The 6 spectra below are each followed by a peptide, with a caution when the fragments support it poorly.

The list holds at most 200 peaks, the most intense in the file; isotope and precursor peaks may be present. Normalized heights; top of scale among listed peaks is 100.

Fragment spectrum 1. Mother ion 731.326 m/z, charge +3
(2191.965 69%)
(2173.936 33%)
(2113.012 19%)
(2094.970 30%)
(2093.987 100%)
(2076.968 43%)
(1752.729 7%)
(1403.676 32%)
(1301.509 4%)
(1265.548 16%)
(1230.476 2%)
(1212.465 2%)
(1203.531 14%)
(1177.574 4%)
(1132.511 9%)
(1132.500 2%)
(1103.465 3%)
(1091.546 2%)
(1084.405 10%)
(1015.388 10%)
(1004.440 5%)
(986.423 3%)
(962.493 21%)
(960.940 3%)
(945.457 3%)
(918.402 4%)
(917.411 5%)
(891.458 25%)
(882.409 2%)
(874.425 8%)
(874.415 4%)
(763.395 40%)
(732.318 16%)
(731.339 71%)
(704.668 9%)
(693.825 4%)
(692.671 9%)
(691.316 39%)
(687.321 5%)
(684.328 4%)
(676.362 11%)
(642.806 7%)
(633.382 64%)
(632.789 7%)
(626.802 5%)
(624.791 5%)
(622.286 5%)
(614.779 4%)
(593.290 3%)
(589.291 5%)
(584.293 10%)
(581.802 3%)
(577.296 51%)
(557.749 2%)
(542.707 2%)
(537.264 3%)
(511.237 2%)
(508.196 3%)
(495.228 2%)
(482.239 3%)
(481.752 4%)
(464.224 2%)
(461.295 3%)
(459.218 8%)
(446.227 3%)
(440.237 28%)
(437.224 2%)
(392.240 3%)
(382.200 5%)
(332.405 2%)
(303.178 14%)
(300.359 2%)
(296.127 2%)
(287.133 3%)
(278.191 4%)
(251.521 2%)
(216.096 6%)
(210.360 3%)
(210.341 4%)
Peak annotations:
internal-SQ 216.096
internal-SQA 287.133
y2 303.178
y6²⁺ 382.200
y7-H2O²⁺ 437.224
y3 440.237
y7²⁺ 446.227
b8-H3PO4²⁺ 459.218
y8²⁺ 481.752
b8²⁺ 508.196
y9-NH3²⁺ 537.264
b9-H2O²⁺ 542.707
y4 577.296
y10²⁺ 589.291
b5 622.286
y5 676.362
b6-H3PO4 691.316
y12-NH3²⁺ 693.825
y6 763.395
y7-NH3 874.425
y7 891.458
b8-H3PO4 917.411
y8-NH3 945.457
y8 962.493
b9-H3PO4 1004.440
b8 1015.388
b9-H2O 1084.405
b10-H3PO4 1132.500
y10 1177.574
b11-H3PO4 1203.531
b10-H2O 1212.465
b10 1230.476
b11 1301.509
y12 1403.676
b15 1752.729
p 2191.965
Top candidate: TSNRYS[Phospho]PESQAQSVHHQR 95%
Modified residues: phosphorylation on S6; Elemental formula: C86H135N32O34P; Theoretical neutral mass: 2190.9556 Da; Precursor neutral mass: 2190.956 Da

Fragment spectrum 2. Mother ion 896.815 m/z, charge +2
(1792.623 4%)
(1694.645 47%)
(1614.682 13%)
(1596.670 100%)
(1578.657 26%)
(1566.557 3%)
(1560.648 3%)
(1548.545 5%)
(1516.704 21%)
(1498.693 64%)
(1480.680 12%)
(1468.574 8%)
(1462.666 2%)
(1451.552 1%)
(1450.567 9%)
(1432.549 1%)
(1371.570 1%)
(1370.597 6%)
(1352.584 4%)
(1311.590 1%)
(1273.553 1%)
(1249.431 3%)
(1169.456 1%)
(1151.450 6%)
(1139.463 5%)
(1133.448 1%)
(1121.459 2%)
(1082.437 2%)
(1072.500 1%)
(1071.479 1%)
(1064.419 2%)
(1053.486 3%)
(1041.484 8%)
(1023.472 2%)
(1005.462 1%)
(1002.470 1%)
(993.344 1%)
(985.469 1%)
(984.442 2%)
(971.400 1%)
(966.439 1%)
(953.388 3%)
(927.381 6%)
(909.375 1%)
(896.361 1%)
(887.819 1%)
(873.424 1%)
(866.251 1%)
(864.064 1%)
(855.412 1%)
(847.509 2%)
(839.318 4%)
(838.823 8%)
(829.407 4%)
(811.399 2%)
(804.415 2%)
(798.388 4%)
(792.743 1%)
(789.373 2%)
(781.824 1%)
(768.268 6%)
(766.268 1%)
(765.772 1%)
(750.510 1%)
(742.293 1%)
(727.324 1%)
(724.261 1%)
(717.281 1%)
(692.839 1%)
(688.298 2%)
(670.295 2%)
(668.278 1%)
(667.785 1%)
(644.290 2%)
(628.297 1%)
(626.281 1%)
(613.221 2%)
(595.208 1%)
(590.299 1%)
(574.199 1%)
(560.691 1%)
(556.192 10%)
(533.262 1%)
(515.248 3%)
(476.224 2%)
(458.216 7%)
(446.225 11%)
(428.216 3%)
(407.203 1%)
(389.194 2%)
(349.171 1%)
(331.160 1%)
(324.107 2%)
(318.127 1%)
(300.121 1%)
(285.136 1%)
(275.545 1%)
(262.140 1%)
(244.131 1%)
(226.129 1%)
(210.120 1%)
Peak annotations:
b2-H3PO4 226.129
y2-H2O 244.131
y2 262.140
b2 324.107
y3-H2O 331.160
y3 349.171
b3-H3PO4 389.194
y4-H2O 428.216
y4 446.225
y5-H3PO4 515.248
b4-H3PO4 556.192
y5-H2O 595.208
y5 613.221
y6-H3PO4 644.290
y6-H2O 724.261
b6-H3PO4 768.268
y8-H3PO4 829.407
b6 866.251
p-H2O²⁺ 887.819
y8-H2O 909.375
y8 927.381
b8-H3PO4 953.388
y10-H3PO4 1041.484
b9-H3PO4 1082.437
y10-H2O 1121.459
y10 1139.463
b10-H3PO4 1249.431
b13-H3PO4 1548.545
p 1792.623
Top candidate: RS[Phospho]YS[Phospho]PDGKES[Phospho]PSDK 95%
Modified residues: phosphorylation on S2, phosphorylation on S4 and phosphorylation on S10; Elemental formula: C64H104N19O35P3; Theoretical neutral mass: 1791.6155 Da; Precursor neutral mass: 1791.615 Da

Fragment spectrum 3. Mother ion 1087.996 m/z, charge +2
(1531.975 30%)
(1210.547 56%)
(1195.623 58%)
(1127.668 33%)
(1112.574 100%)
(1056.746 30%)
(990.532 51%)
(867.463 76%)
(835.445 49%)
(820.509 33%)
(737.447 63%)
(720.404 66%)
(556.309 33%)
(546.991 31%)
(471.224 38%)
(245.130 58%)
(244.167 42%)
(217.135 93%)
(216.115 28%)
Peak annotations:
a2 217.135
y2 244.167
b2 245.130
b4 471.224
y7-H3PO4 737.447
y7 835.445
b8-H3PO4 867.463
y10-H3PO4 1112.574
y10 1210.547
Top candidate: FPPEIT[Phospho]VTPPT[Phospho]PTLLS[Phospho]PK 65%; alternatively FPPEITVT[Phospho]PPT[Phospho]PTLLS[Phospho]PK 15%
Precursor neutral mass: 2173.977 Da

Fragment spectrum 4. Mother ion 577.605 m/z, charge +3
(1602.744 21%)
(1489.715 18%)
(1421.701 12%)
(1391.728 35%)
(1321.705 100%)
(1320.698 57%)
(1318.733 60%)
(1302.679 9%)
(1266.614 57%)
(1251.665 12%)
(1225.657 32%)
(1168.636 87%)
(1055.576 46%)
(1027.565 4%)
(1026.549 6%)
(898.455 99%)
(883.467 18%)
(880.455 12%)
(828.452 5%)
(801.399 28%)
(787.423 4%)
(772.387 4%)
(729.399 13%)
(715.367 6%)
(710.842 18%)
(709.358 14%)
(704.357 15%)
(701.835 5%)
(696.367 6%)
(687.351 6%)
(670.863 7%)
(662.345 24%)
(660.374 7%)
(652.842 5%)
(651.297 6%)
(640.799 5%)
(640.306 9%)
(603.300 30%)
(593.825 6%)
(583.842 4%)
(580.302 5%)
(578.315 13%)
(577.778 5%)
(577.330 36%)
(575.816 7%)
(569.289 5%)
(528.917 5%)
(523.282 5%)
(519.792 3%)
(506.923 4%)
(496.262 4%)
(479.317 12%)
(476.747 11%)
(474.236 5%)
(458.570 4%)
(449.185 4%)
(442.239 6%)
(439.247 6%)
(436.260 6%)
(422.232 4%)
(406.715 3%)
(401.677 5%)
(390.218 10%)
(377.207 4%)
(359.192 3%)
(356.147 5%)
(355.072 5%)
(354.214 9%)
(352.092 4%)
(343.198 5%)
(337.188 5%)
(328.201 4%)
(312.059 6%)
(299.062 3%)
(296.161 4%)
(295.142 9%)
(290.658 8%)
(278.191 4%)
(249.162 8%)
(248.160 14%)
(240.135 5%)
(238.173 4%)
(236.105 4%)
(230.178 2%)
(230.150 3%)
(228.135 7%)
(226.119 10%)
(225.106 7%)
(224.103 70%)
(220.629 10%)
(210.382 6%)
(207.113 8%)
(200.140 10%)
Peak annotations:
b3 226.119
y2-H2O 230.150
y2 248.160
b4-H2O 295.142
internal-PPT 296.161
internal-PSS[Phospho] 352.092
internal-PQK 354.214
internal-PEE 356.147
y3-H2O 359.192
y3 377.207
y10-NH3²⁺ 569.289
y5 603.300
internal-PPTPEE 651.297
y7 801.399
y8 898.455
y9 1026.549
y11 1251.665
y14 1602.744
Top candidate: AGPSS[Phospho]PQKPPTPEETK 60%; alternatively AGPS[Phospho]SPQKPPTPEETK 35%
Precursor neutral mass: 1729.793 Da

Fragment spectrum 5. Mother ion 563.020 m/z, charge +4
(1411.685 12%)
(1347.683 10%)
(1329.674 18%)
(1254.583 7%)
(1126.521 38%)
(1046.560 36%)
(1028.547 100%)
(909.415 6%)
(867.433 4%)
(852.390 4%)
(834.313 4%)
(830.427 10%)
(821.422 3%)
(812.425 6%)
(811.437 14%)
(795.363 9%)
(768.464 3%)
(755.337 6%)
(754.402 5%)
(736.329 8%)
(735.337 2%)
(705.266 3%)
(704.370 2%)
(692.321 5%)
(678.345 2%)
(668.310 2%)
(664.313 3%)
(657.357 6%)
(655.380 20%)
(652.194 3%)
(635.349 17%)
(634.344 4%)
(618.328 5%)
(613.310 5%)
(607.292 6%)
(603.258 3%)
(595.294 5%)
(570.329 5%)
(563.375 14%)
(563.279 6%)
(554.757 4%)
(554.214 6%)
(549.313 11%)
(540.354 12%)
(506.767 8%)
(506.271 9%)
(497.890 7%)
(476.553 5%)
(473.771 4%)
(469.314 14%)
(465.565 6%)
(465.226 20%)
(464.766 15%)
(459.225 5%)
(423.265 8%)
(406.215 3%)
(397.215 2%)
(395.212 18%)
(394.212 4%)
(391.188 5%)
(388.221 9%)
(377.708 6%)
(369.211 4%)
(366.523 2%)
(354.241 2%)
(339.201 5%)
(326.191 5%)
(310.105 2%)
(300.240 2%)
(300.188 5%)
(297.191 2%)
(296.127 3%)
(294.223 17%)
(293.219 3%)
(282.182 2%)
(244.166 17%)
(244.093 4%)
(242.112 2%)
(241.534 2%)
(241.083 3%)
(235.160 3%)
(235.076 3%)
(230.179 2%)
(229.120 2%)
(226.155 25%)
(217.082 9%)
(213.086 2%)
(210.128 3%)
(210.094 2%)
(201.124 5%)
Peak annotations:
y2-H2O 226.155
y4²⁺ 235.160
y2 244.166
b7-H3PO4²⁺ 406.215
y4 469.314
y5 540.354
b10-NH3²⁺ 603.258
y11-NH3²⁺ 613.310
y6 655.380
y7 768.464
b7-H3PO4 811.437
b7 909.415
Top candidate: KVT[Phospho]KNEEPSEEEIDAPKPK isolated at M+1 80%; alternatively KVTKNEEPS[Phospho]EEEIDAPKPK isolated at M+1 10%
Precursor neutral mass: 2248.051 Da (M+1 peak)

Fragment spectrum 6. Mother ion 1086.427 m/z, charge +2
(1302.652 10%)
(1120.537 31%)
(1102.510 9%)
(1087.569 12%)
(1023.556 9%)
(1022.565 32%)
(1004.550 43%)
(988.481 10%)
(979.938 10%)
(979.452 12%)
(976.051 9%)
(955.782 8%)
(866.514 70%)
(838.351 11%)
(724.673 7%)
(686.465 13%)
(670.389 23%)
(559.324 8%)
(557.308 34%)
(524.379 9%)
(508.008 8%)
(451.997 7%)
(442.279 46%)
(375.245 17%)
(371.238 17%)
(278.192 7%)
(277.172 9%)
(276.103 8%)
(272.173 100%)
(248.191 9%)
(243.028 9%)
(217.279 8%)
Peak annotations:
y2 272.173
b3 276.103
y3 371.238
y4 442.279
y5 557.308
y6 670.389
y8 866.514
y10-H3PO4 1022.565
y10 1120.537
y12-H3PO4 1302.652
Top candidate: AGM[Oxidation]S[Phospho]SNQS[Phospho]ISS[Phospho]PVLDAVPR 40%; alternatively AGM[Oxidation]SS[Phospho]NQS[Phospho]ISS[Phospho]PVLDAVPR 40%; alternatively AGM[Oxidation]S[Phospho]S[Phospho]NQSISS[Phospho]PVLDAVPR 5%
Precursor neutral mass: 2170.839 Da

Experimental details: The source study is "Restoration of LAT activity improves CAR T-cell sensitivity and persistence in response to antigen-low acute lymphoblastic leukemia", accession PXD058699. The origin of the sample is Homo sapiens. Protease for the digest: trypsin. What were the spectra measured on? Q Exactive HF-X. These are deconvoluted peaks, so an ion of higher charge, the precursor included, can appear at its 1+ m/z.